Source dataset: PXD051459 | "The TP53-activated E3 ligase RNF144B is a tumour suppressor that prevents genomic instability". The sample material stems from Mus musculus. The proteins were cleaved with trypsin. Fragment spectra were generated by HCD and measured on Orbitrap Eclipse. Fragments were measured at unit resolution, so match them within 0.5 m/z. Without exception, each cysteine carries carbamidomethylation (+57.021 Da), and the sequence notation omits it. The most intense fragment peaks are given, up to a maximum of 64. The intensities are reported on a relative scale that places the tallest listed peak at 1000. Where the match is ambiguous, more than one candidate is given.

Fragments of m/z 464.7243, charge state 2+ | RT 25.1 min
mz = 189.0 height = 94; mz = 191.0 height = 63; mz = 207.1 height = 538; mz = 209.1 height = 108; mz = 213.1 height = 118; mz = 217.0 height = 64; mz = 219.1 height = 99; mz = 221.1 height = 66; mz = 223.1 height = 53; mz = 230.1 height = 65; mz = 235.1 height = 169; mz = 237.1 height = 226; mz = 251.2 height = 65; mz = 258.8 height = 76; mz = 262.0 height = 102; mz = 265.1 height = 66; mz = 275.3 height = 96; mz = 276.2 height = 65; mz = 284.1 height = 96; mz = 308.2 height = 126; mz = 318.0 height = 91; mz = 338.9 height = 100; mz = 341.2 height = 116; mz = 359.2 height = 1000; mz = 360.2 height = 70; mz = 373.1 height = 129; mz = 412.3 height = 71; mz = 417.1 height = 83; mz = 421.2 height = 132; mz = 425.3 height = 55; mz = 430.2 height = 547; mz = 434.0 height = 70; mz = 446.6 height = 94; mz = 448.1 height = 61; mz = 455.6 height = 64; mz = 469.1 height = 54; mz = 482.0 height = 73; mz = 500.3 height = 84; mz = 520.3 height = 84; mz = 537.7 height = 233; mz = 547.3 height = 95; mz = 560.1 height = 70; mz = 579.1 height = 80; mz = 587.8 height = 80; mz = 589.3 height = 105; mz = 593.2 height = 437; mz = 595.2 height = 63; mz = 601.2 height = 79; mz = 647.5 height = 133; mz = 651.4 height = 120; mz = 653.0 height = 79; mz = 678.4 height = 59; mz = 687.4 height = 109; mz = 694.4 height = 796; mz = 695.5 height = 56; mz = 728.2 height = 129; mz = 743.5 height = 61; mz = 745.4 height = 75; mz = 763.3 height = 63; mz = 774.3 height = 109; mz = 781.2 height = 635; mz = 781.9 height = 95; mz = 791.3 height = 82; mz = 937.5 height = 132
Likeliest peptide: FSTYAPDK (99%)
Mods: none
Formula: C43H61N9O14
Calculated monoisotopic mass: 927.4338 Da
Precursor mass error: +0.3 ppm
Matched intensity: 52%
Bonds covered: 6 of 7
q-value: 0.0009
Protein match: Zinc finger CCCH domain-containing protein 15 (Zc3h15, Q3TIV5)
Location: 355-362
Protein's organism: Mus musculus
Neutral mass: 927.434 Da
Peak identities: 207.1 [a(2)]; 217.0 [b(2)-H2O]; 235.1 [b(2)]; 262.0 [y(2)]; 308.2 [a(3)]; 318.0 [b(3)-H2O]; 341.2 [y(3)-H2O]; 359.2 [y(3)]; 360.2 [y(3) M+1]; 412.3 [y(4)-H2O]; 430.2 [y(4)]; 593.2 [y(5)]; 694.4 [y(6)]; 695.5 [y(6) M+1]; 763.3 [y(7)-H2O]; 781.2 [y(7)]